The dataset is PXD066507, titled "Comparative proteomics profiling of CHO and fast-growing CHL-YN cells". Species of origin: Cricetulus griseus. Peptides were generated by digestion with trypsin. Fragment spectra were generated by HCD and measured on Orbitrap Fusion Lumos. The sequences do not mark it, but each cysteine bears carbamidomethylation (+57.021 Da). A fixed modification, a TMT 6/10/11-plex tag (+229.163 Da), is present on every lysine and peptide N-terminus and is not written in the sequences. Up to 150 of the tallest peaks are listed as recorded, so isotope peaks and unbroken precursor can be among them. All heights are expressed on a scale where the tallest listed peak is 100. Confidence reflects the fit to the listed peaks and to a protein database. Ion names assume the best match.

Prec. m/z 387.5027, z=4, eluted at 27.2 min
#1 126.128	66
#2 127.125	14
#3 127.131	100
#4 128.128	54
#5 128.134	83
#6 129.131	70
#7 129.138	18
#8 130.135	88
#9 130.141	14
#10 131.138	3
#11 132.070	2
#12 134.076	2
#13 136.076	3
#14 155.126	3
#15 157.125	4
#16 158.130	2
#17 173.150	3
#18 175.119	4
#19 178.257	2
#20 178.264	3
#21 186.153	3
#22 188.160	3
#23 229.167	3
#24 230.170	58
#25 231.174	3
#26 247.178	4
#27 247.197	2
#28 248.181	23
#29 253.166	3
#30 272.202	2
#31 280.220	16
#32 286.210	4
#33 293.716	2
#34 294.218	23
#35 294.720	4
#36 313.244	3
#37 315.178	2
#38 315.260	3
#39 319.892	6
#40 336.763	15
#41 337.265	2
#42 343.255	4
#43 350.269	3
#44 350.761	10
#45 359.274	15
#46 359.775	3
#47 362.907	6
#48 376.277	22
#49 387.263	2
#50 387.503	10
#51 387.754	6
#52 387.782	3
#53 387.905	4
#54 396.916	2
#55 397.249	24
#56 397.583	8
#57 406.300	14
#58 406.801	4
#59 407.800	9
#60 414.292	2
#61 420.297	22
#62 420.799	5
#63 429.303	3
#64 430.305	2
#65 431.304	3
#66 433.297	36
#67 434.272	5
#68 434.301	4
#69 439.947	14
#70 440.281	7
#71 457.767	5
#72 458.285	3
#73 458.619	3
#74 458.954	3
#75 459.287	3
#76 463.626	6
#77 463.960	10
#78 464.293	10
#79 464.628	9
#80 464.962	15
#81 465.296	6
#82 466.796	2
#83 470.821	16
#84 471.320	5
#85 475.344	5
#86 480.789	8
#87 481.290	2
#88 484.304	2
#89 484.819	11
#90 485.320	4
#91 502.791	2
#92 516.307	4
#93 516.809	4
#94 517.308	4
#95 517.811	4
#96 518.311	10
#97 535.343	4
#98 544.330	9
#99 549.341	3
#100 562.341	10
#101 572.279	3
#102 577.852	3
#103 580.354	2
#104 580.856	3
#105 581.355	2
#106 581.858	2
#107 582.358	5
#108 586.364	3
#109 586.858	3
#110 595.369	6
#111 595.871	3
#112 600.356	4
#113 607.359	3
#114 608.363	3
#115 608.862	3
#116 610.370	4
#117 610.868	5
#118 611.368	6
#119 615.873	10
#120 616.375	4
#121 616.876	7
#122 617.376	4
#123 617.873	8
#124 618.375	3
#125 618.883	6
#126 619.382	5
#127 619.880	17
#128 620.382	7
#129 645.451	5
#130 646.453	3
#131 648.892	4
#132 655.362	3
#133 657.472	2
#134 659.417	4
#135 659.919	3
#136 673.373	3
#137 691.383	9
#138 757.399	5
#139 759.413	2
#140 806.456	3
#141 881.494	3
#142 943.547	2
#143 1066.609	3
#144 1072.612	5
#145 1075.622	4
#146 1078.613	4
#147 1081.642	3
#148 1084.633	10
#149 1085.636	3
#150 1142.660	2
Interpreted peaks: 376.277 (y1); 433.297 (y2); 562.341 (y3); 691.383 (y4); 480.789 (y6^2+); 294.218 (b1^2+); 350.761 (b2^2+); 286.210 (b3^3+); 586.364 (b6^2+); 544.330 (y3-H2O); 673.373 (y4-H2O); 943.547 (y6-NH3); 420.297 (b3-NH3^2+); 484.819 (b4-NH3^2+); 549.341 (b5-NH3^2+); 577.852 (b6-NH3^2+); 387.503 (precursor^4+); 230.170 (cleaved tag); 126.128 (reporter ion); 127.125 (reporter ion); 127.131 (reporter ion); 128.128 (reporter ion); 128.134 (reporter ion); 129.131 (reporter ion); 129.138 (reporter ion); 130.135 (reporter ion); 130.141 (reporter ion); 131.138 (reporter ion); 231.174 (cleaved tag isotope); 294.720 (b1^2+ isotope); 387.754 (precursor^4+ isotope); 420.799 (b3-NH3^2+ isotope); 434.301 (y2 isotope); 481.290 (y6^2+ isotope); 485.320 (b4-NH3^2+ isotope)
Best candidate: KLREEGK
Conf.: 0.99
Modifications: only the fixed ones
Monoisotopic mass: 1545.9811 Da
Mass error: +0.4 ppm
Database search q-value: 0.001
Neutral mass: 1545.982 Da